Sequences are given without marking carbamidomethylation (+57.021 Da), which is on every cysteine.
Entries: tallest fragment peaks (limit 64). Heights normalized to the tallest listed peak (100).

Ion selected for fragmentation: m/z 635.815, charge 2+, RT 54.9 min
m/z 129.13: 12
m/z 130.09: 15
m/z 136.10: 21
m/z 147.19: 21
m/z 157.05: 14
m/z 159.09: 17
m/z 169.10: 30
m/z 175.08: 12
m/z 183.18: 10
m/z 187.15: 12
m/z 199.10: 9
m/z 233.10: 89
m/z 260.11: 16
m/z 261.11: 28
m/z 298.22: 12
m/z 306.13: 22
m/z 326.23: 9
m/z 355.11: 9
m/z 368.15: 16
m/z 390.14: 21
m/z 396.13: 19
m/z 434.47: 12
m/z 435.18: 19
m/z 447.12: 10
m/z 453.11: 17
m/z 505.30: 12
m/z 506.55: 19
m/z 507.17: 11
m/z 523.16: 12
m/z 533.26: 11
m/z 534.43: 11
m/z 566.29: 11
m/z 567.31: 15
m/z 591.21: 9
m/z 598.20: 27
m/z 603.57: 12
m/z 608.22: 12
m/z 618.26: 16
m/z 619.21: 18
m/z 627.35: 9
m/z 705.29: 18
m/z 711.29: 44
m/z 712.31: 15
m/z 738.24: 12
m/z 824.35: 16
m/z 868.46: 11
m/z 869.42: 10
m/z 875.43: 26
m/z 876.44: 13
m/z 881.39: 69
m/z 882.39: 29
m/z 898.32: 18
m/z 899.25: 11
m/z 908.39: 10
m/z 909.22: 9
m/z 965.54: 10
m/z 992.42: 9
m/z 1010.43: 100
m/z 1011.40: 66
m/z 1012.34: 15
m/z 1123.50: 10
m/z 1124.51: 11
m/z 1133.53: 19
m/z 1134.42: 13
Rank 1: M(ox)IEGILYEMR
Match probability: 0.99
Next best: none
Chemical formula: C55H91N13O17S2; Cleavages seen: 9 of 9; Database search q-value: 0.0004; Protein match: Myosin-binding protein C, fast-type (MYBPC2, Q14324); Protein positions: 703-712; Taxon: Homo sapiens; Neutral mass: 1269.615 Da
Labelled peaks: [(175.08, "y1"), (306.13, "y2"), (435.18, "y3"), (598.20, "y4"), (711.29, "y5"), (824.35, "y6"), (881.39, "y7"), (1010.43, "y8"), (1123.50, "y9"), (261.11, "b2"), (390.14, "b3"), (447.12, "b4"), (965.54, "b8"), (157.05, "y1-H2O"), (992.42, "y8-H2O"), (233.10, "a2"), (136.10, "imm. Y"), (712.31, "y5 iso1"), (882.39, "y7 iso1"), (1011.40, "y8 iso1")]

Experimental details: Sample: Homo sapiens. Recorded for this sample: material: skeletal muscle biopsy; clinical group: healthy (no neuromuscular disorder); extract: whole tissue protein lysate, tryptic digest. Enzymatic digestion was performed using trypsin. Instrument: Orbitrap Fusion Lumos; fragmentation: HCD. Fragment masses are of low resolution, good to about 0.5 m/z.